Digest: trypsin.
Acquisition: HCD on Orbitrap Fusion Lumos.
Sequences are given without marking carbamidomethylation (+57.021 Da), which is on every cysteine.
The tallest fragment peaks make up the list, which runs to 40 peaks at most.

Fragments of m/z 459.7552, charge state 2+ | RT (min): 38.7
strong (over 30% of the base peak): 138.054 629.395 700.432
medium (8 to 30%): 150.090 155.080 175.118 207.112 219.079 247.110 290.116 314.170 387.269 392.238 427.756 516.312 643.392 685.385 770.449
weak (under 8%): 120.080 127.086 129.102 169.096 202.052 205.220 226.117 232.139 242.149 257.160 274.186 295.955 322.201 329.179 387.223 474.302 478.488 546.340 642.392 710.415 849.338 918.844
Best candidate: AM[Oxidation]ALELVR
Match probability: 0.99
PTMs: oxidation on M2 | Precursor error: -5.0 ppm | Explained intensity: 57% | Backbone bonds with an ion: 6 of 7 | Precursor neutral mass: 917.496 Da | Residues the ladder does not order: A1-M2
Ions assigned: 155.080 (b2-CH4SO) | 175.118 (y1) | 219.079 (b2) | 226.117 (b3-CH4SO) | 257.160 (y2-NH3) | 274.186 (y2) | 290.116 (b3) | 314.170 (int ALE) | 387.269 (y3) | 427.756 (parent-CH4SO 2+) | 516.312 (y4) | 629.395 (y5) | 700.432 (y6)